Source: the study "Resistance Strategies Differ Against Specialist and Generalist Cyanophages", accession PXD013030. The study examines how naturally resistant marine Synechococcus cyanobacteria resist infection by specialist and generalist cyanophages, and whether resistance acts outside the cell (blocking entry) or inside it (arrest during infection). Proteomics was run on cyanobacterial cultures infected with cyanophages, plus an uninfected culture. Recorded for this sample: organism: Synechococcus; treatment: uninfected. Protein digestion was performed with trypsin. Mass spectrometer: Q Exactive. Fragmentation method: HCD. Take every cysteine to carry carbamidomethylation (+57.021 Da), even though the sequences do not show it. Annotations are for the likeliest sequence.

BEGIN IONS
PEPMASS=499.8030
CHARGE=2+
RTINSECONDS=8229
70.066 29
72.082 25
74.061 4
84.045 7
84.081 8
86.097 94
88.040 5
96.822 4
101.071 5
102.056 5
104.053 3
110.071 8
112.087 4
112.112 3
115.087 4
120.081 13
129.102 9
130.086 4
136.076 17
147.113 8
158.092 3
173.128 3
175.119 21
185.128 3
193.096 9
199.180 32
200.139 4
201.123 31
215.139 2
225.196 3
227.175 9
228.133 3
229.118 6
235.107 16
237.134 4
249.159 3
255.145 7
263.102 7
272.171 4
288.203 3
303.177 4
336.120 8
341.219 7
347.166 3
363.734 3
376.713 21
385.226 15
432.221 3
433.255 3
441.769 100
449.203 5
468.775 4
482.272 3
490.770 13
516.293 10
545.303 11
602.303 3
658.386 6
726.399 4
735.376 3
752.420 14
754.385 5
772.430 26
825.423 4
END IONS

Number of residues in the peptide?
The peptide has 8 residues.

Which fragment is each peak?
L/I immonium 86.097, a2 199.180, y6 772.430, y1 175.119, y4 545.303, b2 227.175, b3 341.219, E-H2O immonium 84.045, y5 658.386, E immonium 102.056, Q immonium 101.071, y2 303.177, R-NH3 immonium 112.087, y1-NH3 158.092, y3 432.221

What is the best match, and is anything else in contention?
1. LINILEQR (confidence 99%)

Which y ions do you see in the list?
y1, y2, y3, y4, y5 and y6.